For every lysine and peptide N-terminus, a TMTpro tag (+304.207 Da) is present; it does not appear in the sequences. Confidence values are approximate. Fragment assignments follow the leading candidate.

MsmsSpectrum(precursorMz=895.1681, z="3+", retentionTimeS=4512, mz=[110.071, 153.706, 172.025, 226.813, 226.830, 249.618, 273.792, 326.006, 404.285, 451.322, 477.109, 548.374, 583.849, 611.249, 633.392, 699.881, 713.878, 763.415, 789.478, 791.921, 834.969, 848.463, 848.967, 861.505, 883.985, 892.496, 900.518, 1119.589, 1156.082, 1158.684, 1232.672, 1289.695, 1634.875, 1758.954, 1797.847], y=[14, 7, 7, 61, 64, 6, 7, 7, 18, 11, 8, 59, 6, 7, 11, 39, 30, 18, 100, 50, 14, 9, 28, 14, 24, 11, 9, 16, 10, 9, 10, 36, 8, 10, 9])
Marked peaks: {"110.071": "immonium H", "404.285": "b1", "451.322": "y1", "548.374": "y2", "633.392": "b3", "713.878": "b10++", "763.415": "b11++", "789.478": "y5", "791.921": "b12++", "848.463": "b13++", "861.505": "b5", "883.985": "b14++", "900.518": "y6-NH3", "1119.589": "b7", "1158.684": "y9", "1232.672": "b8", "1289.695": "b9"}
ID: VTQLDEELGHVGLAQPGSPK, probability 99%
Modified residues: only the fixed ones; Measured neutral mass: 2682.482 Da; Order not fixed by the main ion series: T2-Q3, L4-D5, P16-S18

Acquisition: Protease: trypsin. The instrument used was Orbitrap Fusion Lumos.